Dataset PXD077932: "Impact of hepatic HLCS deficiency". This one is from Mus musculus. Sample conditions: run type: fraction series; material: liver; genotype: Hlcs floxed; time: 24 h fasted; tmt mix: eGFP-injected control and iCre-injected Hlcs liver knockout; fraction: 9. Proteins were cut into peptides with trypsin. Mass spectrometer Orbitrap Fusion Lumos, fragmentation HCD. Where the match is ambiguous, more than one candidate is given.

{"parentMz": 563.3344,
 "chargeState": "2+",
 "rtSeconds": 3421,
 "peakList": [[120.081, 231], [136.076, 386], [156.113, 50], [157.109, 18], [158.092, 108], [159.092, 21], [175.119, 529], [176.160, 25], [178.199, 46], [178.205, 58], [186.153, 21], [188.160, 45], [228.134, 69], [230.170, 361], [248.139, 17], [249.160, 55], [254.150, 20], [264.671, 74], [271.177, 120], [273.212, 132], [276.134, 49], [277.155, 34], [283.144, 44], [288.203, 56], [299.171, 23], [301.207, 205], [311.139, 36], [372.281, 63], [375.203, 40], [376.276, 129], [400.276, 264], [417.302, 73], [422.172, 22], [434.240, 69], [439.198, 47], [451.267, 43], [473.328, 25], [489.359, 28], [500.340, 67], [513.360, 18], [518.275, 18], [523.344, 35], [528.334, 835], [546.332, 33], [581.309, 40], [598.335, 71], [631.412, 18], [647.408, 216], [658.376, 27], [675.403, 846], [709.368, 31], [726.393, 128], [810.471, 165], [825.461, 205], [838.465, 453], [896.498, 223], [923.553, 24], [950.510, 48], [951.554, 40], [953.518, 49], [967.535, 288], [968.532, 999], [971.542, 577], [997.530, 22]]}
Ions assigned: 175.119 is y1; 288.203 is y2; 451.267 is y3; 598.335 is y4; 726.393 is y5; 825.461 is y6; 301.207 is b1; 400.276 is b2; 528.334 is b3; 675.403 is b4; 838.465 is b5; 951.554 is b6; 157.109 is y1-H2O; 158.092 is y1-NH3; 271.177 is y2-NH3; 434.240 is y3-NH3; 581.309 is y4-NH3; 709.368 is y5-NH3; 658.376 is b4-NH3; 273.212 is a1; 372.281 is a2; 500.340 is a3; 647.408 is a4; 810.471 is a5; 923.553 is a6; 228.134 is int VQ; 248.139 is int QF-CO; 249.160 is int YL-CO; 276.134 is int QF; 277.155 is int YL; 283.144 is int FY-CO; 311.139 is int FY; 375.203 is int VQF; 439.198 is int QFY; 120.081 is immonium F; 136.076 is immonium Y; 230.170 is whole tag
Best match: (tmt)-AVQFYLR, confident
Modifications: a TMT 6/10/11-plex tag on the N-terminus; Formula: C51[13C]4H85N12[15N]O12; Calculated mass: 1124.6545 Da; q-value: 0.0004; Organism: Mus musculus; Measured neutral mass: 1124.654 Da; Residues whose order the peaks leave open: none